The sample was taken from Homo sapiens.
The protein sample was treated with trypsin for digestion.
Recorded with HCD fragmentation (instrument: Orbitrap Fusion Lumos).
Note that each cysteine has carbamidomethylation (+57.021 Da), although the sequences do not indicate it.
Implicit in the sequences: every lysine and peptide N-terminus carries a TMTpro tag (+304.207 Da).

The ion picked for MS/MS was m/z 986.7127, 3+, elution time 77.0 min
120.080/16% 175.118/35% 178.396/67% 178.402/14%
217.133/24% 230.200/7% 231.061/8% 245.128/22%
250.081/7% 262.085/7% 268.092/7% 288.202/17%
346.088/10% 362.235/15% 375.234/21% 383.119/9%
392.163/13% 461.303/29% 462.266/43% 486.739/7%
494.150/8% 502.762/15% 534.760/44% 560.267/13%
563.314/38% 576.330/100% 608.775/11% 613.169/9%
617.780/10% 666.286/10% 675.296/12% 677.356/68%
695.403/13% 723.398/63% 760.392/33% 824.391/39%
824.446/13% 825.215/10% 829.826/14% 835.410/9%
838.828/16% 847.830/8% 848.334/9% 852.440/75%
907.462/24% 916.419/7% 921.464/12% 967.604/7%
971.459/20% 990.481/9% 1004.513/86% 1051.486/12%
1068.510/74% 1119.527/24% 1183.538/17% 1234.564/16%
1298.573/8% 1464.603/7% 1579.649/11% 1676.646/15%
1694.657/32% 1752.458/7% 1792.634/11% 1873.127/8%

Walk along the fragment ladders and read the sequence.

Precursor: m/z 986.7127; charge: 3+; neutral mass: 2957.116 Da.

Stepping through the y ions from the C-terminus, beginning from water plus a proton (19.018):
y1 175.118: +156.100 = R
y2 288.202: +113.084 = L/I
y3 375.234: +87.032 = S
y4 462.266: +87.032 = S
y5 563.314: +101.048 = T
y6 677.356: +114.042 = N
y7 824.391: +147.035 = M(+15.99)
y8 971.459: +147.068 = F
y9 1068.510: +97.051 = P
y10 1183.538: +115.028 = D
y11 1298.573: +115.035 = D
Difference between MH+ and the last y ion: 1659.55 = a gap, left open

Start at 1.007 (a proton) and follow the b series from the N-terminus:
b1 362.235: +361.228 = G with the terminal +304.21
b2 461.303: +99.068 = V
b3 576.330: +115.027 = D
b4 723.398: +147.068 = F
b5 852.440: +129.042 = E

b 852.440 plus y 1298.573 differs from the neutral mass plus two protons by 808.12 = a gap, left open

Partial sequence: GVDFE[gap 808.12]DDPFM(+15.99)NTSSLR. Mass does not tell L from I, so L stands for either.

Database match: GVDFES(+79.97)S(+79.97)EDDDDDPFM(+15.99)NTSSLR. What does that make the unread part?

Gap 808.12 -> S(+79.97)S(+79.97)EDDD (808.120)
Whole peptide: calculated 2957.116 Da, measured 2957.116.

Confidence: firm
Peak annotations:
175.118	y_1
288.202	y_2
375.234	y_3
462.266	y_4
563.314	y_5
677.356	y_6
824.391	y_7
971.459	y_8
1068.510	y_9
534.760	y_9^2
1183.538	y_10
1298.573	y_11
362.235	b_1
461.303	b_2
576.330	b_3
723.398	b_4
852.440	b_5
760.392	y_7-CH4SO
907.462	y_8-CH4SO
1004.513	y_9-CH4SO
1051.486	y_9-NH3
502.762	y_9-CH4SO^2
1234.564	y_11-CH4SO
1579.649	y_14-CH4SO
921.464	b_6-H3PO4
1792.634	b_13-H3PO4
695.403	a_4
824.446	a_5
217.133	internal PF-CO
231.061	internal DD
245.128	internal PF
262.085	internal M(+15.99)N
346.088	internal DDD
392.163	internal PFM(+15.99)
120.080	imm. F